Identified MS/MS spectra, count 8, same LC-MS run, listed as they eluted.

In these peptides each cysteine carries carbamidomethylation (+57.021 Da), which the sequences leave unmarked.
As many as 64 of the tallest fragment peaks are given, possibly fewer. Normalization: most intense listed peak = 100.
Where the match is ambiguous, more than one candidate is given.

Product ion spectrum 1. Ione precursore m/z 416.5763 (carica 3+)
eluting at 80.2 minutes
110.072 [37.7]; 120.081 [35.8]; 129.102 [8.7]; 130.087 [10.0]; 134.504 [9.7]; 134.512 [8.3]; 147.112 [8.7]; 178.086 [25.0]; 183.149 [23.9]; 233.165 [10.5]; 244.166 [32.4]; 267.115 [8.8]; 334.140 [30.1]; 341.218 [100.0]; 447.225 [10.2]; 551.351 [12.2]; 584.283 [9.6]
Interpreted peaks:
| m/z | ion |
|---|---|
| 341.218 | y3 |
| 110.072 | Imm-H |
| 244.166 | y2 |
| 334.140 | b2 |
| 178.086 | a1 |
| 551.351 | y5 |
| 447.225 | b3 |
| 130.087 | y1-NH3 |
| 584.283 | b4 |
| 147.112 | y1 |
| 129.102 | y1-H2O |
Proposed peptides: {"[+42.0106]-YQIHIPLPPK": 0.85, "other": 0.15}
Precursor error: -0.3 ppm
Bonds covered: 7 of 9
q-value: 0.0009
Source protein: 26S proteasome regulatory subunit 7 (PSMC2, P35998)
Residues: 147-156
Observed mass: 1246.707 Da

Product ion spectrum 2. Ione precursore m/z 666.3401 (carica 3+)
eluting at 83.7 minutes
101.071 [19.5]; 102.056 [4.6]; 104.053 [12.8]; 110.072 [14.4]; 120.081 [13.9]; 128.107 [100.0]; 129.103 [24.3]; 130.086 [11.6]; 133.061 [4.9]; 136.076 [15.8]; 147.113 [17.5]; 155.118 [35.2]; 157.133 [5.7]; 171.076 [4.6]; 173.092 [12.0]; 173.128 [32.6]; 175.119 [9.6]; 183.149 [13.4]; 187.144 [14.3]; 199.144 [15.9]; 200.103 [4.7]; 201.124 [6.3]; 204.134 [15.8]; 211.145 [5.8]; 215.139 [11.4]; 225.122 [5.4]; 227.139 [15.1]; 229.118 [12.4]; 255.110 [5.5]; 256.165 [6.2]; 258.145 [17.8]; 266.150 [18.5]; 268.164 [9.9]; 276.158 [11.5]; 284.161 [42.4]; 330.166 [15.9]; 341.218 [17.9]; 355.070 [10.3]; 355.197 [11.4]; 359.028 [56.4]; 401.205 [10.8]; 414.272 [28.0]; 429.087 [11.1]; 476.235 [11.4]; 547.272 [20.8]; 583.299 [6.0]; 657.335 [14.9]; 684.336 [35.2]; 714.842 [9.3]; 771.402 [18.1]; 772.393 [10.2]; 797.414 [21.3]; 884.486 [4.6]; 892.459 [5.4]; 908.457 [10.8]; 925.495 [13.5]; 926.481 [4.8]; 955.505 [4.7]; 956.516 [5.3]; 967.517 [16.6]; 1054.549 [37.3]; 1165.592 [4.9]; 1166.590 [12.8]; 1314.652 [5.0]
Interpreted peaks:
| m/z | ion |
|---|---|
| 128.107 | a1 |
| 284.161 | b2 |
| 1054.549 | y10 |
| 684.336 | y6 |
| 129.103 | y1-H2O |
| 797.414 | y7 |
| 547.272 | y5 |
| 101.071 | Imm-Q |
| 266.150 | b2-H2O |
| 258.145 | y2-H2O |
| 147.113 | y1 |
| 967.517 | y9 |
| 330.166 | internal-TLD |
| 657.335 | y12^2 |
| 110.072 | Imm-H |
| 187.144 | internal-TL-CO |
| 104.053 | Imm-M |
| 229.118 | internal-LD |
| 173.092 | internal-AT |
| 130.086 | y1-NH3 |
| 276.158 | y2 |
| 355.197 | b3 |
| 476.235 | y4 |
| 215.139 | internal-TL |
| 401.205 | internal-ATLD |
| 714.842 | y13^2 |
| 201.124 | internal-LD-CO |
| 256.165 | a2 |
| 583.299 | y11-NH3^2 |
| 1165.592 | y11-NH3 |
| 200.103 | internal-QA |
| 102.056 | Imm-E |
Proposed peptides: {"[+42.0106]-LQATLDMQSGIIHAAEEK": 0.85, "other": 0.15}
Precursor error: +2.5 ppm
Bonds covered: 12 of 17
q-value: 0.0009
Source protein: 26S proteasome non-ATPase regulatory subunit 11 (PSMD11, O00231)
Residues: 206-223
Observed mass: 1995.998 Da

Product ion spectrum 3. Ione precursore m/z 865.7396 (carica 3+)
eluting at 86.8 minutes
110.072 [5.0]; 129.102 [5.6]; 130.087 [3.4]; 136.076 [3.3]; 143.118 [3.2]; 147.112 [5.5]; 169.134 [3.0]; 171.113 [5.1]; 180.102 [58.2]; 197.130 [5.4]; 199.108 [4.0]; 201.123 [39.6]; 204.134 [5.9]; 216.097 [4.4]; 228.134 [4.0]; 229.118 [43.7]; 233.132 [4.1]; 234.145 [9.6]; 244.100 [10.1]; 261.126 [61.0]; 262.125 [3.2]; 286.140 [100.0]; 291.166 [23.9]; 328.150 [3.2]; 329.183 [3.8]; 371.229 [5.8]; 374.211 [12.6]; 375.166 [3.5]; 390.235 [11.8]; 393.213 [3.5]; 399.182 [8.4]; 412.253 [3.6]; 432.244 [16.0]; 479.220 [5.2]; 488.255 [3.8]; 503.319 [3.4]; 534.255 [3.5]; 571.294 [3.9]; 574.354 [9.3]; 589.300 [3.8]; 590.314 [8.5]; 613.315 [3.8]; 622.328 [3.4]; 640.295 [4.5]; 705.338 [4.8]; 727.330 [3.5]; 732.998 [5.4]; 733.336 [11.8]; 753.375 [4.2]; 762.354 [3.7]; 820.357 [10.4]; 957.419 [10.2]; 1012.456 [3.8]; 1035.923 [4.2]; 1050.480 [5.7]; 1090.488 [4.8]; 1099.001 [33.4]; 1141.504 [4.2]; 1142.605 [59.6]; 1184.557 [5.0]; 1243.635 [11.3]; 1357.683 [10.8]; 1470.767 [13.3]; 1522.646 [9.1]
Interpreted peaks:
| m/z | ion |
|---|---|
| 286.140 | b3 |
| 229.118 | b2 |
| 201.123 | a2 |
| 1099.001 | y20^2 |
| 432.244 | y4 |
| 820.357 | y8 |
| 957.419 | y9 |
| 234.145 | y2 |
| 1522.646 | y14 |
| 590.314 | y6 |
| 1050.480 | y19^2 |
| 129.102 | y1-H2O |
| 147.112 | y1 |
| 479.220 | y9^2 |
| 171.113 | internal-LG |
| 110.072 | Imm-H |
| 1090.488 | y20-NH3^2 |
| 705.338 | y7 |
| 199.108 | internal-PT |
| 130.087 | y1-NH3 |
| 136.076 | Imm-Y |
| 143.118 | internal-LG-CO |
| 328.150 | internal-PTE |
Proposed peptides: {"DLGLPTEAYISVEEVHDDGTPTSK with a sodium ion in place of a proton (+21.982 Da); the site is not settled": 0.90}
Source protein: 26S proteasome non-ATPase regulatory subunit 7 (PSMD7, P51665)
Residues: 130-153
Observed mass: 2594.197 Da

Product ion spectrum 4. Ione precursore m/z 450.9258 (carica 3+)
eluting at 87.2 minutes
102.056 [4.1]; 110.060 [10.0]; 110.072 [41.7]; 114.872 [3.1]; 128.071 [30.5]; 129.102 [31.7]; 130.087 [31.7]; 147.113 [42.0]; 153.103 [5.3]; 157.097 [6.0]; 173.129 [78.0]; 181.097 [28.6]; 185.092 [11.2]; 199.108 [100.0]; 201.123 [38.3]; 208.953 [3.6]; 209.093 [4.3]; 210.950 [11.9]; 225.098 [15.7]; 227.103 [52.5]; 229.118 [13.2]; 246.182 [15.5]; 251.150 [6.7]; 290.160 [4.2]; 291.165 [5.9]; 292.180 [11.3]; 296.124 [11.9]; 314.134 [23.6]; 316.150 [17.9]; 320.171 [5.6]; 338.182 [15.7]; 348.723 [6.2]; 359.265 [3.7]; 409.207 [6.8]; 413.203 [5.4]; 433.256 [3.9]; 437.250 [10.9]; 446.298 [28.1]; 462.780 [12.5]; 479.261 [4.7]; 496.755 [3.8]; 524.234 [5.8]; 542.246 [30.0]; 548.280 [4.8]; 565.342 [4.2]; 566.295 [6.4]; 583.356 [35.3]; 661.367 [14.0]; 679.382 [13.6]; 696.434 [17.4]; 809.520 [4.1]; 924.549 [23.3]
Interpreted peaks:
| m/z | ion |
|---|---|
| 199.108 | a2 |
| 173.129 | internal-SI-CO |
| 227.103 | b2 |
| 147.113 | y1 |
| 110.072 | Imm-H |
| 201.123 | internal-SI |
| 583.356 | y5 |
| 129.102 | y1-H2O |
| 130.087 | y1-NH3 |
| 128.071 | a1 |
| 542.246 | b5 |
| 446.298 | y4 |
| 314.134 | b3 |
| 924.549 | y8 |
| 316.150 | internal-SID |
| 696.434 | y6 |
| 338.182 | internal-LHS |
| 225.098 | internal-HS |
| 246.182 | y2 |
| 229.118 | internal-ID |
| 462.780 | y8^2 |
| 296.124 | b3-H2O |
| 292.180 | y5^2 |
| 437.250 | internal-HSIV |
| 409.207 | b4-H2O |
| 251.150 | internal-LH |
| 348.723 | y6^2 |
| 524.234 | b5-H2O |
| 320.171 | internal-LHS-H2O |
| 479.261 | internal-DILH |
| 209.093 | b2-H2O |
| 565.342 | y5-H2O |
| 102.056 | Imm-E |
| 809.520 | y7 |
| 496.755 | b9^2 |
| 359.265 | y3 |
Proposed peptides: {"[+26.0157]-EASIDILHSIVK": 0.85, "other": 0.15}
Precursor error: +0.1 ppm
Bonds covered: 10 of 11
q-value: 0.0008
Source protein: 26S proteasome non-ATPase regulatory subunit 11 (PSMD11, O00231)
Residues: 21-32
Observed mass: 1349.756 Da

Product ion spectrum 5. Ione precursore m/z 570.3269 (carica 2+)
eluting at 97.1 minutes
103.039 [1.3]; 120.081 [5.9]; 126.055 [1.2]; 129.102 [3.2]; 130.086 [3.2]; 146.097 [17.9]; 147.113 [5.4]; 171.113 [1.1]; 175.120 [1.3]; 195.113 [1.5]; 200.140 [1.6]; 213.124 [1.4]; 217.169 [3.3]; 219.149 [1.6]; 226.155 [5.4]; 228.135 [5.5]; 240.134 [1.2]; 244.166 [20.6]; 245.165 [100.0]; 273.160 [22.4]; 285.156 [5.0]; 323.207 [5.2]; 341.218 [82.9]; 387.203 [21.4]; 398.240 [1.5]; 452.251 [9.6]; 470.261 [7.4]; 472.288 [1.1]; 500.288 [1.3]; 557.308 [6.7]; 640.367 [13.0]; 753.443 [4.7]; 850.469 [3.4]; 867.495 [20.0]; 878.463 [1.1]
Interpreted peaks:
| m/z | ion |
|---|---|
| 245.165 | a2 |
| 341.218 | y3 |
| 273.160 | b2 |
| 387.203 | b3 |
| 244.166 | y2 |
| 867.495 | y8 |
| 146.097 | a1 |
| 640.367 | y6 |
| 452.251 | y4-H2O |
| 470.261 | y4 |
| 557.308 | b5 |
| 120.081 | Imm-F |
| 228.135 | internal-NL |
| 147.113 | y1 |
| 226.155 | y2-H2O |
| 323.207 | y3-H2O |
| 285.156 | internal-NLG |
| 753.443 | y7 |
| 850.469 | y8-NH3 |
| 129.102 | y1-H2O |
| 130.086 | y1-NH3 |
| 200.140 | internal-NL-CO |
| 398.240 | internal-NLGI |
| 195.113 | internal-PP |
| 500.288 | b4 |
| 472.288 | a4 |
| 171.113 | internal-LG |
Proposed peptides: {"[+26.0157]-FVNLGIEPPK": 0.90}
Precursor error: +0.5 ppm
Bonds covered: 8 of 9
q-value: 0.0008
Source protein: 26S proteasome regulatory subunit 7 (PSMC2, P35998)
Residues: 201-210
Observed mass: 1138.639 Da

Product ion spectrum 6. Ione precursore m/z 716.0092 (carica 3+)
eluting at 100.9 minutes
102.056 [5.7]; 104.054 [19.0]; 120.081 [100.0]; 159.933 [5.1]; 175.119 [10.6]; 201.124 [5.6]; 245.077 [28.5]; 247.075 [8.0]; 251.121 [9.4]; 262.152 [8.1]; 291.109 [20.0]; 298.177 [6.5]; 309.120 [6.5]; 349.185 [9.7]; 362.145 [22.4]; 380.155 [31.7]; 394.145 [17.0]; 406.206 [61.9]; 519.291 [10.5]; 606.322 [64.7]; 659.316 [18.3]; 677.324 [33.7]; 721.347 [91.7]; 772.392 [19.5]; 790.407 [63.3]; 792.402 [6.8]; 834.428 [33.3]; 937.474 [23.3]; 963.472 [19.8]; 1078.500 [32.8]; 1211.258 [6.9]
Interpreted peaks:
| m/z | ion |
|---|---|
| 120.081 | Imm-F |
| 721.347 | y7 |
| 606.322 | y6 |
| 790.407 | b7 |
| 406.206 | y4 |
| 677.324 | b6 |
| 834.428 | y8 |
| 1078.500 | y10 |
| 380.155 | b3 |
| 245.077 | internal-DE |
| 937.474 | b8 |
| 362.145 | b3-H2O |
| 291.109 | b2-H2O |
| 963.472 | y9 |
| 772.392 | b7-H2O |
| 104.054 | Imm-M |
| 659.316 | b6-H2O |
| 394.145 | internal-FMD |
| 175.119 | y1 |
| 519.291 | y5 |
| 349.185 | y3 |
| 262.152 | y2 |
| 247.075 | internal-MD |
| 309.120 | b2 |
| 298.177 | internal-PSI |
| 102.056 | Imm-E |
| 201.124 | internal-SI |
Proposed peptides: {"[+42.0106]-EHAPSIIFMDEIDSIGSSR": 0.85, "other": 0.15}
Precursor error: +0.4 ppm
Bonds covered: 15 of 18
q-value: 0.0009
Source protein: 26S proteasome regulatory subunit 8 (PSMC5, P62195)
Residues: 240-258
Observed mass: 2145.006 Da

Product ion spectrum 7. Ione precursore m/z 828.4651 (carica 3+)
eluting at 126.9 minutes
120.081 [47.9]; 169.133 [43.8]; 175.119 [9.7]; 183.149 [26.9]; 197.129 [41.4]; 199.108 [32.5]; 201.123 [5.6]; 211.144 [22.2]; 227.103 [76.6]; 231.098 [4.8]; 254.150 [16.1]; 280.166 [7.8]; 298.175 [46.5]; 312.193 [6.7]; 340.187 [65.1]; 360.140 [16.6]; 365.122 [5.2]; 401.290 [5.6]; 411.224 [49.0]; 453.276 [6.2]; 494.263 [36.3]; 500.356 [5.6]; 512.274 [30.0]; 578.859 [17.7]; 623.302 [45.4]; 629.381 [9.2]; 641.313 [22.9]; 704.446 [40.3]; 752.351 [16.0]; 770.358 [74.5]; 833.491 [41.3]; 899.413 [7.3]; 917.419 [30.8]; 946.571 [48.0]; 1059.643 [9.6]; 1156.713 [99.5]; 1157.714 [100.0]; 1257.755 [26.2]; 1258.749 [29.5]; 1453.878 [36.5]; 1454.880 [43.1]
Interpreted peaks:
| m/z | ion |
|---|---|
| 1157.714 | y10 isotope |
| 1156.713 | y10 |
| 227.103 | b2 |
| 770.358 | b7 |
| 340.187 | b3 |
| 411.224 | b4 |
| 946.571 | y8 |
| 120.081 | Imm-F |
| 298.175 | internal-PVT |
| 623.302 | b6-H2O |
| 169.133 | internal-PV-CO |
| 1454.880 | y13 isotope |
| 197.129 | internal-PV |
| 833.491 | y7 |
| 704.446 | y6 |
| 1453.878 | y13 |
| 494.263 | b5-H2O |
| 199.108 | a2 |
| 917.419 | b8 |
| 512.274 | b5 |
| 1258.749 | y11 isotope |
| 183.149 | internal-LP-CO |
| 1257.755 | y11 |
| 641.313 | b6 |
| 211.144 | internal-LP |
| 578.859 | y10^2 |
| 360.140 | internal-TEE |
| 752.351 | b7-H2O |
| 175.119 | y1 |
| 629.381 | y11^2 |
| 280.166 | internal-PVT-H2O |
| 899.413 | b8-H2O |
| 312.193 | a3 |
| 401.290 | y3 |
| 201.123 | internal-VT |
| 500.356 | y4 |
| 231.098 | internal-TE |
Proposed peptides: {"[+26.0157]-AELATEEFLPVTPILEGFVILR": 0.90}
Precursor error: +0.5 ppm
Bonds covered: 16 of 21
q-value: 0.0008
Source protein: 26S proteasome non-ATPase regulatory subunit 2 (PSMD2, Q13200)
Residues: 880-901
Observed mass: 2482.373 Da

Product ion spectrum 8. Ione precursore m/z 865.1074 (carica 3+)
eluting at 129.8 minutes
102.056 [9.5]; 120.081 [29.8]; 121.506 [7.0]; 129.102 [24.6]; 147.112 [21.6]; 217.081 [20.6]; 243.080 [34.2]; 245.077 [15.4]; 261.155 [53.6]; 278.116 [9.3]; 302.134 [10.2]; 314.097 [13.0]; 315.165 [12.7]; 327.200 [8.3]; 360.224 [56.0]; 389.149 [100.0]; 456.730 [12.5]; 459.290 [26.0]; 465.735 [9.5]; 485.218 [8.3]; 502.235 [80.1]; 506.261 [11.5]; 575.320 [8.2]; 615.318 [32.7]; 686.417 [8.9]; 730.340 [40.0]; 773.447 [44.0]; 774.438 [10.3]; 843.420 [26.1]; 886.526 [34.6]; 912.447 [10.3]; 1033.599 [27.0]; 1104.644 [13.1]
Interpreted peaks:
| m/z | ion |
|---|---|
| 389.149 | b3 |
| 502.235 | b4 |
| 360.224 | y3 |
| 261.155 | y2 |
| 773.447 | y7 |
| 730.340 | b6 |
| 886.526 | y8 |
| 243.080 | b2-H2O |
| 615.318 | b5 |
| 120.081 | Imm-F |
| 1033.599 | y9 |
| 843.420 | b7 |
| 459.290 | y4 |
| 129.102 | y1-H2O |
| 147.112 | y1 |
| 217.081 | internal-ES |
| 245.077 | internal-DE |
| 1104.644 | y10 |
| 315.165 | internal-LSN |
| 912.447 | b8-H2O |
| 302.134 | internal-SVD |
| 102.056 | Imm-E |
| 686.417 | y6 |
| 327.200 | internal-NLV |
Proposed peptides: {"[+42.0106]-M[+15.9949]AQLLDLSVDESEAFLSNLVVNK": 0.90}
Precursor error: +0.4 ppm
Bonds covered: 14 of 22
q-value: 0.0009
Source protein: 26S proteasome non-ATPase regulatory subunit 12 (PSMD12, O00232)
Residues: 378-400
Observed mass: 2592.300 Da

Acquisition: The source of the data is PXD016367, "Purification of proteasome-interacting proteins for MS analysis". Organism of origin: Homo sapiens. Protease for the digest: trypsin. Run on Q Exactive, fragmented with HCD.